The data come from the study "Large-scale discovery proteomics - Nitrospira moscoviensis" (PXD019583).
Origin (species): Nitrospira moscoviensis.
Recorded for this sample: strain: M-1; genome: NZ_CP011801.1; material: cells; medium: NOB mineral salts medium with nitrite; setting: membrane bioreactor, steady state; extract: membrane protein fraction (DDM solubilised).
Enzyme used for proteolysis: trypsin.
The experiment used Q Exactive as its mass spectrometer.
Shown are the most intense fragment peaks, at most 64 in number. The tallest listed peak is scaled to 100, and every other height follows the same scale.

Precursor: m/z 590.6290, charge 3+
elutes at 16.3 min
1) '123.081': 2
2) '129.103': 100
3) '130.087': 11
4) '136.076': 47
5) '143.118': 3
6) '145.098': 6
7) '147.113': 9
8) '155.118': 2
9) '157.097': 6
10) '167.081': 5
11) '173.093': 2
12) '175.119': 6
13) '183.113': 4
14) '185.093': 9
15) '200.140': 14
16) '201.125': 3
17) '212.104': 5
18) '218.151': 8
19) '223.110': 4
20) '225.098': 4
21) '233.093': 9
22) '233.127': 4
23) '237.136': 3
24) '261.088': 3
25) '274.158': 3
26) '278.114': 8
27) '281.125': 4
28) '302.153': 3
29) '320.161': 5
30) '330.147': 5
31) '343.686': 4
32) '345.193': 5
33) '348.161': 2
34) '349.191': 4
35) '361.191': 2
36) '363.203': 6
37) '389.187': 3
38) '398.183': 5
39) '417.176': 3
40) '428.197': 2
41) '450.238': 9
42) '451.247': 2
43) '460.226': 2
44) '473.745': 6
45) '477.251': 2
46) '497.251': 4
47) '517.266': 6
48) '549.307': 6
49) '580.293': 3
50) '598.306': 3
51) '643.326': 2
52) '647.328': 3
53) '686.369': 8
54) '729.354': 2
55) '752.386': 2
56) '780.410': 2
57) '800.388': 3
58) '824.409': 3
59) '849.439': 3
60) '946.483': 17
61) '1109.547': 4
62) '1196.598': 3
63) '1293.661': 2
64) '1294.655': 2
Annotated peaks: [(147.113, "y1 +K"), (218.151, "y2 +A"), (349.191, "y3 +M"), (450.238, "y4 +T"), (549.307, "y5 +V"), (686.369, "y6 +H"), (343.686, "y6++"), (849.439, "y7 +Y"), (946.483, "y8 +P"), (473.745, "y8++"), (1109.547, "y9 +Y"), (647.328, "y11++ +PS"), (200.140, "b2 +AK"), (363.203, "b3 +Y"), (477.251, "b4 +N"), (129.103, "y1-H2O"), (130.087, "y1-NH3"), (201.125, "y2-NH3"), (183.113, "b2-NH3"), (345.193, "b3-H2O"), (460.226, "b4-NH3"), (643.326, "b6-H2O"), (157.097, "internal PS-CO"), (167.081, "internal PS-H2O"), (185.093, "internal PS"), (212.104, "internal NP"), (237.136, "internal HV"), (278.114, "internal YN"), (398.183, "internal PYH"), (497.251, "internal PYHV"), (136.076, "Imm-Y")]
Top hit: AKYNPSYPYHVTMAK (99%)
PTMs: none
Formula: C82H120N20O22S
Calculated mass: 1768.8607 Da
Precursor error: +2.5 ppm
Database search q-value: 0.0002
Measured neutral mass: 1768.865 Da